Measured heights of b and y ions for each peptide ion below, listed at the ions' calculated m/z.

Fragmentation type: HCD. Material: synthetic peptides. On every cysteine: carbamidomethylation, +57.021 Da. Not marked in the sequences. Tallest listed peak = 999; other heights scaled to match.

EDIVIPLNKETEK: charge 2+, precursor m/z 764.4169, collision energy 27
1381.721 : 8 = b12+ | 1283.757 : 2 = y11+ | 1252.678 : 2 = b11+ | 1170.673 : 74 = y10+ | 1151.631 : 6 = b10+ | 1071.604 : 208 = y9+ | 958.520 : 999 = y8+ | 861.468 : 18 = y7+ | 748.384 : 24 = y6+ | 699.896 : 16 = y12++
667.366 : 3 = b6+ | 642.382 : 70 = y11++ | 634.341 : 13 = y5+ | 585.840 : 35 = y10++ | 570.313 : 108 = b5+ | 536.306 : 50 = y9++ | 506.246 : 14 = y4+ | 479.764 : 81 = y8++ | 457.229 : 473 = b4+ | 377.203 : 21 = y3+
358.161 : 394 = b3+ | 276.155 : 11 = y2+ | 245.077 : 127 = b2+ | 147.113 : 21 = y1+

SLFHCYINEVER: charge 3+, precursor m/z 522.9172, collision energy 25
1164.514 : 21 = b9+ | 1082.494 : 58 = y8+ | 1035.472 : 42 = b8+ | 921.429 : 135 = b7+ | 808.345 : 534 = b6+ | 759.400 : 63 = y6+ | 740.356 : 20 = y11++ | 683.814 : 415 = y10++ | 646.315 : 999 = y5+ | 645.281 : 61 = b5+
610.280 : 79 = y9++ | 582.761 : 52 = b9++ | 541.750 : 5 = y8++ | 532.273 : 291 = y4+ | 518.239 : 44 = b8++ | 485.251 : 22 = b4+ | 461.218 : 38 = b7++ | 404.676 : 83 = b6++ | 403.230 : 310 = y3+ | 380.203 : 22 = y6++
348.192 : 3 = b3+ | 323.661 : 76 = y5++ | 323.144 : 4 = b5++ | 304.162 : 156 = y2+ | 266.640 : 4 = y4++ | 201.123 : 128 = b2+ | 175.119 : 68 = y1+

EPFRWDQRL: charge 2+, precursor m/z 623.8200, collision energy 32
831.378 : 883 = b6+ | 717.368 : 136 = y5+ | 559.299 : 679 = y8++ | 558.273 : 313 = b8++ | 531.289 : 71 = y4+ | 416.262 : 999 = y3+ | 288.203 : 30 = y2+

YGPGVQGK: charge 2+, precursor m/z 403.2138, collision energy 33
642.357 : 559 = y7+ | 585.336 : 415 = y6+ | 488.283 : 493 = y5+ | 431.261 : 136 = y4+ | 332.193 : 213 = y3+ | 321.682 : 72 = y7++ | 293.171 : 999 = y6++ | 221.092 : 192 = b2+ | 204.134 : 117 = y2+ | 147.113 : 150 = y1+

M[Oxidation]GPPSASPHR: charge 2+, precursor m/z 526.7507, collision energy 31
905.459 : 101 = y9+ | 878.383 : 14 = b9+ | 848.437 : 167 = y8+ | 751.385 : 374 = y7+ | 654.332 : 94 = y6+ | 567.300 : 62 = y5+ | 496.263 : 70 = y4+ | 453.233 : 22 = y9++ | 424.722 : 999 = y8++ | 409.231 : 95 = y3+
376.196 : 122 = y7++ | 302.117 : 89 = b3+ | 205.064 : 106 = b2+ | 175.119 : 43 = y1+

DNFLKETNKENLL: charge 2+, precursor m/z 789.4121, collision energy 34
1219.595 : 10 = b10+ | 1201.679 : 22 = y10+ | 1090.553 : 8 = b9+ | 1088.595 : 65 = y9+ | 962.458 : 29 = b8+ | 960.500 : 35 = y8+ | 848.415 : 21 = b7+ | 831.457 : 27 = y7+ | 747.367 : 58 = b6+ | 731.899 : 8 = y12++
723.865 : 19 = b12++ | 674.877 : 7 = y11++ | 667.323 : 60 = b11++ | 616.366 : 31 = y5+ | 610.301 : 57 = b10++ | 545.780 : 6 = b9++ | 544.801 : 22 = y9++ | 490.230 : 63 = b4+ | 488.271 : 5 = y4+ | 377.146 : 502 = b3+
359.229 : 4 = y3+ | 245.186 : 58 = y2+ | 230.077 : 999 = b2+ | 132.102 : 18 = y1+

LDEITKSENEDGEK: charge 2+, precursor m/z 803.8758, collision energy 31
1460.639 : 32 = b13+ | 1274.575 : 92 = b11+ | 1249.591 : 133 = y11+ | 1136.507 : 911 = y10+ | 1035.459 : 497 = y9+ | 1030.505 : 23 = b9+ | 907.364 : 975 = y8+ | 820.332 : 170 = y7+ | 787.420 : 34 = b7+ | 747.334 : 270 = y13++
700.388 : 24 = b6+ | 691.289 : 166 = y6+ | 689.820 : 501 = y12++ | 625.299 : 223 = y11++ | 577.246 : 55 = y5+ | 572.293 : 102 = b5+ | 568.757 : 206 = y10++ | 518.233 : 79 = y9++ | 471.245 : 120 = b4+ | 448.204 : 175 = y4+
358.161 : 999 = b3+ | 333.177 : 413 = y3+ | 276.155 : 25 = y2+ | 229.118 : 459 = b2+ | 147.113 : 201 = y1+

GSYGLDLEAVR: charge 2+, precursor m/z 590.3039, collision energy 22
1035.547 : 100 = y9+ | 1005.489 : 41 = b10+ | 906.420 : 28 = b9+ | 872.484 : 826 = y8+ | 835.383 : 38 = b8+ | 815.462 : 334 = y7+ | 706.341 : 65 = b7+ | 702.378 : 999 = y6+ | 593.257 : 97 = b6+ | 587.351 : 315 = y5+
561.793 : 53 = y10++ | 518.277 : 960 = y9++ | 478.230 : 229 = b5+ | 474.267 : 279 = y4+ | 436.745 : 14 = y8++ | 408.235 : 17 = y7++ | 365.146 : 240 = b4+ | 345.224 : 165 = y3+ | 308.124 : 87 = b3+ | 274.187 : 83 = y2+
175.119 : 139 = y1+ | 145.061 : 53 = b2+

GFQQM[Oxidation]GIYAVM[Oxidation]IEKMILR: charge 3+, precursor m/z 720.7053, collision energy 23
1049.585 : 35 = y8+ | 978.509 : 391 = y16++ | 936.956 : 32 = b16++ | 914.480 : 999 = y15++ | 880.414 : 37 = b15++ | 850.451 : 577 = y14++ | 776.933 : 722 = y13++ | 691.880 : 275 = y11++ | 608.250 : 120 = b5+ | 525.296 : 38 = y8++
461.214 : 83 = b4+ | 333.156 : 211 = b3+ | 205.097 : 201 = b2+ | 175.119 : 49 = y1+

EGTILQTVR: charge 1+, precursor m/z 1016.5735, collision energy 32
887.531 : 849 = y8+ | 616.378 : 247 = y5+ | 514.287 : 203 = b5+ | 401.203 : 193 = b4+ | 288.119 : 418 = b3+ | 274.187 : 251 = y2+ | 175.119 : 999 = y1+

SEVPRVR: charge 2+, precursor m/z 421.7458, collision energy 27
668.373 : 88 = b6+ | 626.410 : 66 = y5+ | 569.304 : 76 = b5+ | 527.341 : 374 = y4+ | 430.288 : 14 = y3+ | 378.230 : 41 = y6++ | 316.150 : 71 = b3+ | 313.708 : 999 = y5++ | 274.187 : 30 = y2+ | 264.174 : 274 = y4++
217.082 : 635 = b2+ | 175.119 : 203 = y1+

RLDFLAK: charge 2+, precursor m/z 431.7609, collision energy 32
716.409 : 432 = b6+ | 706.413 : 14 = y6+ | 645.372 : 785 = b5+ | 593.329 : 14 = y5+ | 532.288 : 999 = b4+ | 478.302 : 71 = y4+ | 385.219 : 626 = b3+ | 358.708 : 3 = b6++ | 331.234 : 29 = y3+ | 323.190 : 5 = b5++
270.192 : 21 = b2+ | 266.648 : 2 = b4++ | 218.150 : 370 = y2+ | 147.113 : 532 = y1+

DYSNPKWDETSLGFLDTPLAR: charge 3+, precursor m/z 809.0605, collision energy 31
1493.654 : 56 = b13+ | 1323.549 : 85 = b11+ | 1236.517 : 31 = b10+ | 1189.658 : 68 = y11+ | 1135.469 : 115 = b9+ | 1102.625 : 78 = y10+ | 1030.526 : 23 = y18++ | 1006.427 : 118 = b8+ | 989.541 : 991 = y9+ | 973.505 : 31 = y17++
932.520 : 352 = y8+ | 891.400 : 71 = b7+ | 785.452 : 641 = y7+ | 747.331 : 44 = b13++ | 705.320 : 23 = b6+ | 672.367 : 999 = y6+ | 618.762 : 37 = b10++ | 577.225 : 24 = b5+ | 568.238 : 25 = b9++ | 557.341 : 839 = y5+
480.173 : 39 = b4+ | 456.293 : 415 = y4+ | 366.130 : 70 = b3+ | 279.098 : 244 = b2+ | 246.156 : 32 = y2+ | 175.119 : 231 = y1+